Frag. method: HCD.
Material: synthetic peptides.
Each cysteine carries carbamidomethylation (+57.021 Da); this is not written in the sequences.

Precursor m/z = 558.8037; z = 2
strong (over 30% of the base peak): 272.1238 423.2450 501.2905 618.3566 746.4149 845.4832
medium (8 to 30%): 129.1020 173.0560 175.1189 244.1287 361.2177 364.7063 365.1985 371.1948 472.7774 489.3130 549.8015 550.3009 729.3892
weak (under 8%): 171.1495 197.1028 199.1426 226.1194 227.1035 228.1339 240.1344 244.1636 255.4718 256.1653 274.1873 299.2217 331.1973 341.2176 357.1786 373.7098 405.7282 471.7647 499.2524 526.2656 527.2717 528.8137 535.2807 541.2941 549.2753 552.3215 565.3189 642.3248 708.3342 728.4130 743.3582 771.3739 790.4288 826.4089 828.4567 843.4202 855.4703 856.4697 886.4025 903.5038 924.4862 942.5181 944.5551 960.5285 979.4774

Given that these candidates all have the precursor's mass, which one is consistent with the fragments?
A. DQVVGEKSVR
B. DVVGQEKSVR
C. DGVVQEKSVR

Choose C, DGVVQEKSVR. b and y ions that find a matching peak: 8 for A, 11 for B and 17 for C.

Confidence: 0.99
Peak identities: 171.1495 = int(VV-CO), 173.0560 = b2, 175.1189 = y1, 199.1426 = int(VV), 228.1339 = int(VQ), 244.1287 = a3, 256.1653 = int(GVV), 272.1238 = b3, 274.1873 = y2, 357.1786 = int(VQE), 361.2177 = y3, 364.7063 = y6-H2O++, 365.1985 = y6-NH3++, 371.1948 = b4, 373.7098 = y6++, 423.2450 = y7++, 472.7774 = y8++, 489.3130 = y4, 499.2524 = b5, 501.2905 = y9++, 549.8015 = precursor-H2O++, 550.3009 = precursor-H2O++ iso1, 618.3566 = y5, 729.3892 = y6-NH3, 746.4149 = y6, 828.4567 = y7-NH3, 843.4202 = b8, 845.4832 = y7, 924.4862 = b9-H2O, 944.5551 = y8